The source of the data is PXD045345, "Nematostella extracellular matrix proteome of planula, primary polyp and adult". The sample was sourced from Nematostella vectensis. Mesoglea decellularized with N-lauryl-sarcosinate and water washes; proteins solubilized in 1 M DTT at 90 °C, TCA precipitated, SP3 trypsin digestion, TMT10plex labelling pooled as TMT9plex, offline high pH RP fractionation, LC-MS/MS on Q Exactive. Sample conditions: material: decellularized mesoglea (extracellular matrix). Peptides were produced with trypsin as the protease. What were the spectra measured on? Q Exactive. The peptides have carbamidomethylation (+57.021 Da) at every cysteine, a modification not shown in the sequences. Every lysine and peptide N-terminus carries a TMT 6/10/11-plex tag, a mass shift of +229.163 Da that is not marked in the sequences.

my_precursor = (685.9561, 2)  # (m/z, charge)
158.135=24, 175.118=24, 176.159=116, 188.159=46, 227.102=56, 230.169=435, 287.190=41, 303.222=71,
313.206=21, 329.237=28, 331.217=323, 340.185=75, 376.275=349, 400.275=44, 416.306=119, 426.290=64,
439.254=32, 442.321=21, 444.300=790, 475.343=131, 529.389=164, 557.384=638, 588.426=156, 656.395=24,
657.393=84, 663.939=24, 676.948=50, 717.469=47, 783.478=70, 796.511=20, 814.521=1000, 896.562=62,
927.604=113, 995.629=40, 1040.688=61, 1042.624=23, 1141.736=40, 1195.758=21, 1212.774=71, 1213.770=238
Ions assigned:
y1 376.275
y2 475.343
y3 588.426
y4 717.469
y5 814.521
y6 927.604
y7 1040.688
b1 331.217
b2 444.300
b3 557.384
b5 783.478
b6 896.562
b7 995.629
y5-H2O 796.511
b2-H2O 426.290
a1 303.222
a2 416.306
a3 529.389
parent-H2O++ 676.948
PE internal 227.102
IPE internal 340.185
PELV internal 439.254
cleaved tag 230.169
Best candidate: TLIPELVK
Confidence: near certain, 99%
Modified residues: only the fixed ones; Molecular formula: C59[13C]8H117N11[15N]2O16; Precursor error: +1.9 ppm; Explained intensity: 85%; From protein: methylmalonyl-CoA mutase (NEMVEDRAFT_v1g238314, A7RHJ6); Residues: 727-734; Observed mass: 1369.898 Da